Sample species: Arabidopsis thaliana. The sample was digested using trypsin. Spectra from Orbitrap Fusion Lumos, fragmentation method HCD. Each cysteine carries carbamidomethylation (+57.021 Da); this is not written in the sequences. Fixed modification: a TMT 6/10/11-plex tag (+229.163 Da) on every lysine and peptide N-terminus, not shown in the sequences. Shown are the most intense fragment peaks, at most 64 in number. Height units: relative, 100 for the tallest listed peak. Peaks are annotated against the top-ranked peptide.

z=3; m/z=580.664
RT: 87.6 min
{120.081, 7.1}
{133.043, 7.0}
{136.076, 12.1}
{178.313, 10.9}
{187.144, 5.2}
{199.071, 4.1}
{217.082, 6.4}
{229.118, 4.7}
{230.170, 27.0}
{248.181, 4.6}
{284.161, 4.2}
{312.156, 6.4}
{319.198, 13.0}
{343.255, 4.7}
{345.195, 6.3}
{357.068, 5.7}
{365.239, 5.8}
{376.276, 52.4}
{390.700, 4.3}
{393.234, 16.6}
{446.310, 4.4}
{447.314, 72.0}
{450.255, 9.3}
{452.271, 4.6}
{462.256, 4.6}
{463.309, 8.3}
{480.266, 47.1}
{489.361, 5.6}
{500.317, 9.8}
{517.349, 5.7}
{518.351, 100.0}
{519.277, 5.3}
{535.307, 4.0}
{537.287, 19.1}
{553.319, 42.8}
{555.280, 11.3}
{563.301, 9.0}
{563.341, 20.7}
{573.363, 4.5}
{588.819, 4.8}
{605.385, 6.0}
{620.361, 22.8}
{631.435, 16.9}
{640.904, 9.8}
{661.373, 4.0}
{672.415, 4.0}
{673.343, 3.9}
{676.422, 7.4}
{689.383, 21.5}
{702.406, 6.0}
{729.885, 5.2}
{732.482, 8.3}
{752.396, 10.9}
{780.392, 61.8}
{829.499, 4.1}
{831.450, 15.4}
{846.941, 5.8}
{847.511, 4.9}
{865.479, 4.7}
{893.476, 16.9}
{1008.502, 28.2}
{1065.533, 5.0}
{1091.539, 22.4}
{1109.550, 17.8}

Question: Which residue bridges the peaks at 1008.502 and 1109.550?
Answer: A gap of 101.048 fits threonine (T), residue mass 101.048.

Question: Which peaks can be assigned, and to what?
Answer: [(376.276, "y1"), (447.314, "y2"), (518.351, "y3"), (631.435, "y4"), (732.482, "y5"), (847.511, "y6"), (393.234, "b1"), (450.255, "b2"), (563.341, "b3"), (620.361, "b4"), (780.392, "b5"), (893.476, "b6"), (1008.502, "b7"), (1109.550, "b8"), (829.499, "y6-H2O"), (1091.539, "b8-H2O"), (365.239, "a1"), (752.396, "a5"), (865.479, "a6"), (199.071, "int(DT-H2O)"), (217.082, "int(DT)"), (229.118, "int(LD)"), (133.043, "C(cam) immonium"), (136.076, "Y immonium"), (230.170, "cleaved tag")]

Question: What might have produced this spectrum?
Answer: YGLGCLDTLAAK
Match probability: 0.99
Runners-up: -

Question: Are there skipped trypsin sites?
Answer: There are none.